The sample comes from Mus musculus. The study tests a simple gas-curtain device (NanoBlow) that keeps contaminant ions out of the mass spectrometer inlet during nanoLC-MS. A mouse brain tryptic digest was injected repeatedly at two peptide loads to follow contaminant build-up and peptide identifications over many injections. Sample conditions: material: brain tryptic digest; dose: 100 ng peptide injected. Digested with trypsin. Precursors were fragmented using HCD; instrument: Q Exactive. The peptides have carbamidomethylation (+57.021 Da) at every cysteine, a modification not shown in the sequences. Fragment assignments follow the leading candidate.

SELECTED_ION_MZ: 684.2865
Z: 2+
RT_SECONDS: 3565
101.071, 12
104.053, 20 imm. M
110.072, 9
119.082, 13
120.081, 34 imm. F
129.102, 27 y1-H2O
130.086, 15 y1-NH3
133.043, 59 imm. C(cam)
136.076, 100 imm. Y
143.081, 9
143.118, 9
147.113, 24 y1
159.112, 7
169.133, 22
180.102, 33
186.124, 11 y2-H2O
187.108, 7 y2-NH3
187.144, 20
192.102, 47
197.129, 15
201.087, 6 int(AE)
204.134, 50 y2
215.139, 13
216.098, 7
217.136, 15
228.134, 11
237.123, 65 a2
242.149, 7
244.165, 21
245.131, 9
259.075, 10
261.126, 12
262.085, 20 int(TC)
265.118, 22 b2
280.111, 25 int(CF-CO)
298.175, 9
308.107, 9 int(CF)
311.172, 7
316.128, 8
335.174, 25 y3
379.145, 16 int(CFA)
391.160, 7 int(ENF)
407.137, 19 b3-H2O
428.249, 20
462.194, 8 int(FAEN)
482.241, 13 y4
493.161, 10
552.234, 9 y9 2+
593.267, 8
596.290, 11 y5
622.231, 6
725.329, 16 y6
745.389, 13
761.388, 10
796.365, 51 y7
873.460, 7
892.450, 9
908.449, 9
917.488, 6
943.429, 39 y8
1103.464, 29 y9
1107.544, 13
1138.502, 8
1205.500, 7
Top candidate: YTCFAENFMGK
Match confidence: 90%
Also possible: -
Mods: only the fixed ones | Formula: C61H86N14O18S2 | Calculated mass: 1366.5686 Da | Error: -7.4 ppm | Backbone bonds with an ion: 9 of 10 | Taxon: Mus musculus | Observed mass: 1366.558 Da | Residues whose order the peaks leave open: Y1-T2